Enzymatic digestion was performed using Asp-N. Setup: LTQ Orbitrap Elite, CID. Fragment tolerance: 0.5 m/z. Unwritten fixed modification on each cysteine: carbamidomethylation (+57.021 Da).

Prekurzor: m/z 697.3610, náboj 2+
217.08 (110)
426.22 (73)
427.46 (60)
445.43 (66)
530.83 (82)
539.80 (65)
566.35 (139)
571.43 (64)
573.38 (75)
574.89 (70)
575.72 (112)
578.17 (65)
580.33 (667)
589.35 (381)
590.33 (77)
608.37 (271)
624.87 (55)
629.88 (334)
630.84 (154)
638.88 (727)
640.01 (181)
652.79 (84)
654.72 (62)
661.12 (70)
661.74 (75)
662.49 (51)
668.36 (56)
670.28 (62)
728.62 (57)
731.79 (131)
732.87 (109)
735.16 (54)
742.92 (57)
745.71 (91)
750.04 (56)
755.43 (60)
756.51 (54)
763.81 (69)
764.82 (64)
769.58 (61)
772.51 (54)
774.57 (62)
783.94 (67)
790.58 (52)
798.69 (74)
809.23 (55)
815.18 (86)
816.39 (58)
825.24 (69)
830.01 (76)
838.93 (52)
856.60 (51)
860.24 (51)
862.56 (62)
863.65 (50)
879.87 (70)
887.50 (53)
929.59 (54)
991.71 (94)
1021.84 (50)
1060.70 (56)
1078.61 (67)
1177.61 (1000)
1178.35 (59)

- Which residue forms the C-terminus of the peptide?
  V = valine.

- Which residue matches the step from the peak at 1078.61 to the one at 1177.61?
  Observed 99.00, residue mass 99.07, matched to valine (V).

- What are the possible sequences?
  DMFLAERQSVVV [very high]

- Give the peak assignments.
  217.08 y2+
887.50 y8+
578.17 b5+
991.71 b8+
1078.61 b9+
1177.61 b10+
589.35 b10++
638.88 b11++
670.28 y6-NH3+
580.33 b10-H2O++
629.88 b11-H2O++

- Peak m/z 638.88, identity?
  You are looking at b11++ at m/z 638.88, which corresponds to the first 11 residues (DMFLAERQSVV), charge 2+.